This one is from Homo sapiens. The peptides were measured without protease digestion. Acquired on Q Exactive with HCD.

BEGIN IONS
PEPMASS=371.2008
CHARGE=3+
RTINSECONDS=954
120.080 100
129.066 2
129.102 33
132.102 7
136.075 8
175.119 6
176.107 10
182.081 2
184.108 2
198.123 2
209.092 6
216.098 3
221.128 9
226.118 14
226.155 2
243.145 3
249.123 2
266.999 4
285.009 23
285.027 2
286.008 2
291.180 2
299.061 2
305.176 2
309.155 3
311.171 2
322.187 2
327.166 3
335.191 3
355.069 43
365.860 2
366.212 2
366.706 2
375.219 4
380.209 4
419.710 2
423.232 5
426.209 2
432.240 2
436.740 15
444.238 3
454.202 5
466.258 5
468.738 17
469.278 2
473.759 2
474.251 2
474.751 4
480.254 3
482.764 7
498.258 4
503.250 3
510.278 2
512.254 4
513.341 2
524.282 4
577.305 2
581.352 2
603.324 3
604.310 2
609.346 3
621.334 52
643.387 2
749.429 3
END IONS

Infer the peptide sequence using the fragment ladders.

The precursor ion (m/z 371.2008, charge 3+) has a neutral mass of 1110.581 Da.

The y-ion series, read from the C-terminus, with a start of 19.018 (water plus a proton):
y1 175.119: +156.101 = R
y2 322.187: +147.068 = F
y3 423.232: +101.045 = T
y4 524.282: +101.050 = T
y5 621.334: +97.052 = P
y6 749.429: +128.095 = K
Difference between MH+ and the last y ion: 362.16 = an unresolved gap

Putting the steps together: <gap 362.16>KPTTFR. This is not a full sequence.

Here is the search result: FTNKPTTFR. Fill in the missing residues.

Gap 362.16 -> FTN (362.159)
Total: 1110.582 Da calculated, 1110.581 Da from the precursor.

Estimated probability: 0.99
Peak identities: imm F at 120.080; y1 at 175.119; int(TN) at 216.098; a2 at 221.128; int(KP) at 226.155; int(NK) at 243.145; b2 at 249.123; y5++ at 311.171; y2 at 322.187; y6-H2O++ at 366.212; y6-NH3++ at 366.706; y6++ at 375.219; y3 at 423.232; y7++ at 432.240; y8-H2O++ at 473.759; y8-NH3++ at 474.251; y8++ at 482.764; y4 at 524.282; y5-H2O at 603.324; y5-NH3 at 604.310; y5 at 621.334; y6 at 749.429